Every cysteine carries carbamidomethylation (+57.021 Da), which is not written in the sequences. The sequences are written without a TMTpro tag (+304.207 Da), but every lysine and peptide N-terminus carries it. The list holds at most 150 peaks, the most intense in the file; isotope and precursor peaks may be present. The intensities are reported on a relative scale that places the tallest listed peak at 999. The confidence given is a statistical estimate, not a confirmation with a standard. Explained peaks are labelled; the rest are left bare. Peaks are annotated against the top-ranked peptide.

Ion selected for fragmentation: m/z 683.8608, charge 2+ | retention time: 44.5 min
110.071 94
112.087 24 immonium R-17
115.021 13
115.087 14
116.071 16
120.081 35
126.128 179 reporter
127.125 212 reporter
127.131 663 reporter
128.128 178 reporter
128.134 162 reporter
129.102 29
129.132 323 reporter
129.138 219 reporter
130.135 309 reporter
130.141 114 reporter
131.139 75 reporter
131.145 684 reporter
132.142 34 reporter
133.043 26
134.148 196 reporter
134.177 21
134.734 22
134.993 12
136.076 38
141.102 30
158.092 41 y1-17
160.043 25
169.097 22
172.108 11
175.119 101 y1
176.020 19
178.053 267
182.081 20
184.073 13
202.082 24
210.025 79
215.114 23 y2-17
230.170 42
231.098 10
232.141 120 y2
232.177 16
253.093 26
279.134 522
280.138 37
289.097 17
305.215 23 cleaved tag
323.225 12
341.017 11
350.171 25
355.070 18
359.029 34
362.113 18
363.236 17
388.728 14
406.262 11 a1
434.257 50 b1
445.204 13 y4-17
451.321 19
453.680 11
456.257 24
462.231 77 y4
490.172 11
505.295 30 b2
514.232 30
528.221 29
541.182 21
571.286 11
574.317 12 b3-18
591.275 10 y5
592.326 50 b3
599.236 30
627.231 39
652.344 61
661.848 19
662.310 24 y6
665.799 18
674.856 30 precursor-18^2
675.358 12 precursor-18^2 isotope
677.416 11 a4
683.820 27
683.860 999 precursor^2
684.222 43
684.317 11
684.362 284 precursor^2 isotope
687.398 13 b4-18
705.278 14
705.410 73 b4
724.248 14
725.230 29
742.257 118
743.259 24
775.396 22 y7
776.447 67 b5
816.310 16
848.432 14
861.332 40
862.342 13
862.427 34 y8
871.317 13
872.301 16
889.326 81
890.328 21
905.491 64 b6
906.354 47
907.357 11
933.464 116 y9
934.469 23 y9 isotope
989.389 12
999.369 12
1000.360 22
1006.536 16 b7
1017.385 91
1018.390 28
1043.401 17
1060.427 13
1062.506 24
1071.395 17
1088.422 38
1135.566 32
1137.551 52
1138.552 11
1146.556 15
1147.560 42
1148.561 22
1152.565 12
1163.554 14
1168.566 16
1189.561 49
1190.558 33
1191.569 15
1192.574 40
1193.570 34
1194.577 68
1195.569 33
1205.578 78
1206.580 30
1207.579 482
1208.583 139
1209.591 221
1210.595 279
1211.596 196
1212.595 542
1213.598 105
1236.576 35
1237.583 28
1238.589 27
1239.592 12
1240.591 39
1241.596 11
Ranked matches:
1. EASLAETEGR 0.99
Mods: only the fixed ones | Calculated monoisotopic mass: 1365.7061 Da | Bonds covered: 9 of 9 | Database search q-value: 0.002 | Neutral mass: 1365.707 Da | Peptide ends: one end was not made by the enzyme | Order not fixed by the main ion series: none

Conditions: Organisms in this study: Acyrthosiphon pisum and Mus musculus. Sample details: material: tissue membrane protein fraction (pooled TMT mix of six tissues); tmt channels: kidney, heart, brain, liver, brown adipose tissue, white adipose tissue (2 replicates each), tissue mixture; extract: SDC-ACE enriched de-palmitoylated peptides; method: TMTpro labelling, high pH RP fractionation, Orbitrap Exploris 480, HCD; fraction: high pH fraction 05. Enzyme: trypsin. Frag. method: HCD.